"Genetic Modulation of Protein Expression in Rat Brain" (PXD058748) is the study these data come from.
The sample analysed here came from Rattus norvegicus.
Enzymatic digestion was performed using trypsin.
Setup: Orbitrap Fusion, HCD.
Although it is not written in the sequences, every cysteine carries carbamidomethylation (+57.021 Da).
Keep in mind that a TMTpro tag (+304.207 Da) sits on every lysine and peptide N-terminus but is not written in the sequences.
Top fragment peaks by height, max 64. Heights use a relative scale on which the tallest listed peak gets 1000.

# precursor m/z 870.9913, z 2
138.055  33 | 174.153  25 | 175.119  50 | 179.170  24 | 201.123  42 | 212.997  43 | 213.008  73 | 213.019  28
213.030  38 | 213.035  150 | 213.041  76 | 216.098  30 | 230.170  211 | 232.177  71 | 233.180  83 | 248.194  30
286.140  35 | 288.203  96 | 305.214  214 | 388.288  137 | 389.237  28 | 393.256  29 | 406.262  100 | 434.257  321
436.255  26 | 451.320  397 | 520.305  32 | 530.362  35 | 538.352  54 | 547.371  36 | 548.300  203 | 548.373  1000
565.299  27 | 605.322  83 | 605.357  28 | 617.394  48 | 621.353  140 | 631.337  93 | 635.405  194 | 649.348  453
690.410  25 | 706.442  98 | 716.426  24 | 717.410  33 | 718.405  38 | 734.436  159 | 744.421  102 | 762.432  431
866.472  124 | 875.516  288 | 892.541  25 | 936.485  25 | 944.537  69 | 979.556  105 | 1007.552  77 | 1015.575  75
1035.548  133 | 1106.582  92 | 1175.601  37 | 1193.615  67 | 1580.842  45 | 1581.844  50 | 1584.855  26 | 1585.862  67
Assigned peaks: 216.10 = int NT | 305.21 = intact tag | 406.26 = a1 | 434.26 = b1 | 451.32 = y1 | 520.31 = a2 | 530.36 = y2-H2O | 548.30 = b2 | 548.37 = y2 | 617.39 = y3-H2O | 621.35 = a3 | 631.34 = b3-H2O | 635.41 = y3 | 649.35 = b3 | 706.44 = y4 | 734.44 = a4 | 744.42 = b4-H2O | 762.43 = b4 | 866.47 = y5 | 875.52 = b5 | 979.56 = y6 | 1007.55 = a6 | 1035.55 = b6 | 1106.58 = b7 | 1175.60 = b8-H2O | 1193.62 = b8
ID: ENTILCASPK [99%]
Modified residues: only the fixed ones; Molecular formula: C63[13C]14H131N15[15N]4O23S; Calculated mass: 1739.9737 Da; Precursor mass error: -3.2 ppm; Explained intensity: 71%; Backbone bonds with an ion: 9 of 9; Species: Rattus norvegicus